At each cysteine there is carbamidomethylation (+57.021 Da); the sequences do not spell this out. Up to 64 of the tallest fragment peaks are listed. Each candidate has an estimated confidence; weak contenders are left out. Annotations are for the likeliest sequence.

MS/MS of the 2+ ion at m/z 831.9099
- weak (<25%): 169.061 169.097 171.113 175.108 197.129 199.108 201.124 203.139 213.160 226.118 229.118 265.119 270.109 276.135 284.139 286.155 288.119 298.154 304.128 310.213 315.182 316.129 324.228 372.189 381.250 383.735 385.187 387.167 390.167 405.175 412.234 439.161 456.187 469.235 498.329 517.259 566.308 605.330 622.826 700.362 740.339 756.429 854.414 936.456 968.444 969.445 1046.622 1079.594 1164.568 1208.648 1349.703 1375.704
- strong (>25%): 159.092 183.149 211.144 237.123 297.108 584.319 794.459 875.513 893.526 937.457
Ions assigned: {"297.108": "y(2)", "199.108": "b(2)", "385.187": "b(3)", "584.319": "b(5)", "794.459": "b(7)", "893.526": "b(8)", "1208.648": "b(10)", "566.308": "b(5)-H2O", "875.513": "b(8)-H2O", "171.113": "a(2)", "270.109": "internal-EGT-H2O", "288.119": "internal-EGT", "310.213": "internal-PIV", "381.250": "internal-APIV", "412.234": "internal-PWK", "159.092": "immonium W"}
Suggested sequence: TPWKAPIVWEGTYD (0.99)
Mods: none
Chemical formula: C80H111N17O22
Calculated monoisotopic mass: 1661.8090 Da
Protein: N-acetyllactosaminide alpha-1,3-galactosyltransferase (Ggta1, P23336)
Location: 127-140
Organism: Mus musculus
Neutral mass: 1661.805 Da
Stretches of unproven order: T1-P2, K4-A5, P6-I7, W9-E10, G11-T12, Y13-D14

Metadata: The peptides went into the measurement without being digested by a protease. Analysis was carried out on Q Exactive.